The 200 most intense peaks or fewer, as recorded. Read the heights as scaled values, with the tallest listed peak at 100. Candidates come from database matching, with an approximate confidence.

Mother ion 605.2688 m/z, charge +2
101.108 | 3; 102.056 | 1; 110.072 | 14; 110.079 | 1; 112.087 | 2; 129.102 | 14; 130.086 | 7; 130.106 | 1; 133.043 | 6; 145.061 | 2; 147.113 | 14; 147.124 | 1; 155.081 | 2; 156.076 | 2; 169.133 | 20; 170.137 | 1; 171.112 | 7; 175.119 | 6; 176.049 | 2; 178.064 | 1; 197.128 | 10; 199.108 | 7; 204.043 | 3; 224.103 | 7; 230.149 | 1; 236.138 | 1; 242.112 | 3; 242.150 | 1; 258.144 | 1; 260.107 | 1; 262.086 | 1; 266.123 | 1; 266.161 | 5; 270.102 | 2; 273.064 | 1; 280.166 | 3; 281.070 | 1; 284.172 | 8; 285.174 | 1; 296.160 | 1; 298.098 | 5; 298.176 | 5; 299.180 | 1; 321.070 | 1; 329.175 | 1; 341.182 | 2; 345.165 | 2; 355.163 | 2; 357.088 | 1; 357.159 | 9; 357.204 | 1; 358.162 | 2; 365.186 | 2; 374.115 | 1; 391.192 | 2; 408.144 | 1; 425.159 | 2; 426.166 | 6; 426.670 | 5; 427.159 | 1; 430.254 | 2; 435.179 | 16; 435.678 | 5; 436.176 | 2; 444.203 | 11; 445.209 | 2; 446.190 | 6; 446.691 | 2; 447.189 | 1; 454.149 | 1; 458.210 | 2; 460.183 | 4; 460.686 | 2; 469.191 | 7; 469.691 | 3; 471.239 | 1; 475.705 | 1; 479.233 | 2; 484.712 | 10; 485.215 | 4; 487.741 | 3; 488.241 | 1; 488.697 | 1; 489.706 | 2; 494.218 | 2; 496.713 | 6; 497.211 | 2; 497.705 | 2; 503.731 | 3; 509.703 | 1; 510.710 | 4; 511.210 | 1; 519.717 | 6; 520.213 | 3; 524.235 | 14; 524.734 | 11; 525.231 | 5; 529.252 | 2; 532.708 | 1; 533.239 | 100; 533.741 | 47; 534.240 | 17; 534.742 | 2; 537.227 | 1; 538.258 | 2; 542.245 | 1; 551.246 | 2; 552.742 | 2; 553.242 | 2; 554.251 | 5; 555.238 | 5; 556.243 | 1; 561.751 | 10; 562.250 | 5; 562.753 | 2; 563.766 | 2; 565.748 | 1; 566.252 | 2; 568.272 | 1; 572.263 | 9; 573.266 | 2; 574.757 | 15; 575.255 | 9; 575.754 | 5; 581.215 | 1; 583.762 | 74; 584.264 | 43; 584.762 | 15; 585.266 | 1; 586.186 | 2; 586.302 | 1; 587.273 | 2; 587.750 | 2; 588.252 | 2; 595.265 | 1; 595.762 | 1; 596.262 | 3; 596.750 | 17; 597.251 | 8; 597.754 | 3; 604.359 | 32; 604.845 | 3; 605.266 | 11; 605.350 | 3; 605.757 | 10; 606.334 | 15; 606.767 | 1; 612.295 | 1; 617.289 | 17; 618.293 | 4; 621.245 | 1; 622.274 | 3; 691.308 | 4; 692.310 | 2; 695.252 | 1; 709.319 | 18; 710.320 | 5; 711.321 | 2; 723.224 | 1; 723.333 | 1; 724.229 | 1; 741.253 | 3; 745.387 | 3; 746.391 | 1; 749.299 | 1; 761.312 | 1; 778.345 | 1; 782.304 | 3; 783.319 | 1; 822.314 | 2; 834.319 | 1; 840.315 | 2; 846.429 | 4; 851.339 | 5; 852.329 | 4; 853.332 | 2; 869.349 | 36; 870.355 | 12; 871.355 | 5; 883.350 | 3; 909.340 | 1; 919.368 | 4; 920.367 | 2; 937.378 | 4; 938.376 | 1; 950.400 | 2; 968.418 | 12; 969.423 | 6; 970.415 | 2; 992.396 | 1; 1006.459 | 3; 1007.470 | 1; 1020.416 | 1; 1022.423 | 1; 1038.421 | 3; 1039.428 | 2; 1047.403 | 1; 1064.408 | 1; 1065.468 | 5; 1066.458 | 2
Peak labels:
147.113  y1 +K
284.172  y2 +H
444.203  y3 +C(cam)
572.263  y4 +Q
709.319  y5 +H
355.163  y5^2
869.349  y6 +C(cam)
435.179  y6^2
968.418  y7 +V
484.712  y7^2
1065.468  y8 +P
533.239  y8^2
145.061  b1 +(carb)-T
242.112  b2 +P
341.182  b3 +V
129.102  y1-18
130.086  y1-17
266.161  y2-18
554.251  y4-18
555.238  y4-17
852.329  y6-17
224.103  b2-18
749.299  b6-17
909.340  b7-17
596.262  parent-18^2
596.750  parent-17^2
605.266  parent^2
169.133  int PV-28
197.128  int PV
260.107  int VC(cam)
266.123  int HQ
270.102  int C(cam)H-28
298.098  int C(cam)H
357.159  int PVC(cam)
494.218  int PVC(cam)H
586.186  int C(cam)HQC(cam)
622.274  int PVC(cam)HQ
782.304  int PVC(cam)HQC(cam)
101.108  imm. K
110.072  imm. H
133.043  imm. C(cam)
130.106  y1-18 13C
170.137  int PV-28 13C
285.174  y2 13C
358.162  int PVC(cam) 13C
435.678  y6^2 13C
436.176  y6^2 13C2
445.209  y3 13C
485.215  y7^2 13C
533.741  y8^2 13C
534.240  y8^2 13C2
534.742  y8^2 13C3
556.243  y4-17 13C
573.266  y4 13C
597.251  parent-17^2 13C
597.754  parent-17^2 13C2
710.320  y5 13C
711.321  y5 13C2
853.332  y6-17 13C
870.355  y6 13C
871.355  y6 13C2
969.423  y7 13C
Best hit: (carb)-TPVC(cam)HQC(cam)HK
P(correct): 99%
Modifications: carbamylation on the N-terminus, carbamidomethylation on C4 and carbamidomethylation on C7
Molecular formula: C48H76N18O15S2
Share of listed intensity explained: 51%
Cleavages seen: 8 of 8
Measured neutral mass: 1208.523 Da

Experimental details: This sample is of Homo sapiens origin. Enzymatic digestion was performed using trypsin. Fragmentation technique: HCD.